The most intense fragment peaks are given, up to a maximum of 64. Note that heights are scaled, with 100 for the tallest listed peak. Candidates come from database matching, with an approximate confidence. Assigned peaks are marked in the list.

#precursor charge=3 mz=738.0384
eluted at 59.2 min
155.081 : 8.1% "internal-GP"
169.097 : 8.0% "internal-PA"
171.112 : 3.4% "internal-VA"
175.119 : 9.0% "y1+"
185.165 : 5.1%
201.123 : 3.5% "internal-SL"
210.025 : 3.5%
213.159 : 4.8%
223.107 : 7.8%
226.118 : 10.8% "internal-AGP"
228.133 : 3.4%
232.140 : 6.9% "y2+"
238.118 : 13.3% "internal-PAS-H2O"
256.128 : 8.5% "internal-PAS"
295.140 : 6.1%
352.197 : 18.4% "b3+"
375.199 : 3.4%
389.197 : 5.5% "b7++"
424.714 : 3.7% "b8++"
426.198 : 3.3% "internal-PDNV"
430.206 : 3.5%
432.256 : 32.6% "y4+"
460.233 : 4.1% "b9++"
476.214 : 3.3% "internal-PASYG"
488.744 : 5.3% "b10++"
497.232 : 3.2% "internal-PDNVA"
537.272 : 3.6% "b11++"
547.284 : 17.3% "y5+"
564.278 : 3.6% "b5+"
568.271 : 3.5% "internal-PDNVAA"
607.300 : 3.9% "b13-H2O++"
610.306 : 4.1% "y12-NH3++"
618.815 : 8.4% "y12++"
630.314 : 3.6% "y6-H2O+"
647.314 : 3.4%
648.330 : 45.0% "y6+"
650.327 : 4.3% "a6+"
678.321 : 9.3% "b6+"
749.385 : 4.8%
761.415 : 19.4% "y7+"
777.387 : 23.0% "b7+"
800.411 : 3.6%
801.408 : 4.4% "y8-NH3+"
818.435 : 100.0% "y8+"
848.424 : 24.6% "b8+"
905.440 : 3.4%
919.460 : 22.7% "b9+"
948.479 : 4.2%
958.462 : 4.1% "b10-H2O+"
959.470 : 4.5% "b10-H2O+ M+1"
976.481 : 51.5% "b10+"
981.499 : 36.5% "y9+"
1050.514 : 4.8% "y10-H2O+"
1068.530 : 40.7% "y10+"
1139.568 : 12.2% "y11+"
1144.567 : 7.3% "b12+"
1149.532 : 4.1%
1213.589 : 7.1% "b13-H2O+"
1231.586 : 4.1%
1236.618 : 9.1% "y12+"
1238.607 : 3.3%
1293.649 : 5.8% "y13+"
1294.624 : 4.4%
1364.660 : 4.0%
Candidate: TLHPDNVAAGPASYGLTDSLGR
P(correct): 0.99
PTMs: none
Molecular formula: C95H150N28O33
Cleavages seen: 17 of 21
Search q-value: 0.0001

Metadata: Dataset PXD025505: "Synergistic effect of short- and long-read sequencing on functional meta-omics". Sample conditions: organism: human gut metagenome; material: feces; clinical group: healthy; extract: protein fraction from sequential DNA/RNA/protein extraction, in-gel tryptic digest. Protease: trypsin. Spectrometer: Q Exactive HF.